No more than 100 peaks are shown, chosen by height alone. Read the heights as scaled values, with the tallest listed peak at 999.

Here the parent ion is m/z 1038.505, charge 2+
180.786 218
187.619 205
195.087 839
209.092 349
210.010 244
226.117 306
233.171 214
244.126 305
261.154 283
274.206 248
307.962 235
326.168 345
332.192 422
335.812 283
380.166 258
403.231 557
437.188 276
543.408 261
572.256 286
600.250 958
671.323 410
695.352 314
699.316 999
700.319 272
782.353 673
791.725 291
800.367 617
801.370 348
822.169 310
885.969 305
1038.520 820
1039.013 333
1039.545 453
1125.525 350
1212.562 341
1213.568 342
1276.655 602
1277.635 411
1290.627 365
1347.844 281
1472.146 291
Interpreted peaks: 261.15 is y2, 332.19 is y3, 403.23 is y4, 1276.66 is y12, 195.09 is b2, 380.17 is b4, 437.19 is b5, 600.25 is b6, 699.32 is b7, 800.37 is b8, 1125.53 is b11, 1212.56 is b12, 244.13 is y2-NH3, 782.35 is b8-H2O, 572.26 is a6, 671.32 is a7, 326.17 is internal-PID, 700.32 is b7 isotope, 801.37 is b8 isotope, 1213.57 is b12 isotope
Putative peptide: HGGQGYVTPIDSIGYQAANK [99%]
Modified residues: none | Calculated monoisotopic mass: 2075.0072 Da | Cleavages seen: 11 of 19 | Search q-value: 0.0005 | Organism: Flavobacterium johnsoniae | Measured neutral mass: 2074.995 Da

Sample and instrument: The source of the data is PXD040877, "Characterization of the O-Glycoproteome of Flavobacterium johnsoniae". The sample was taken from Flavobacterium johnsoniae UW101. Conditions of this sample: strain: UW101; material: soluble fraction; extract: SDS-PAGE gel bands, trypsin digest. The protease here was trypsin. Instrument of acquisition: Orbitrap Fusion Lumos.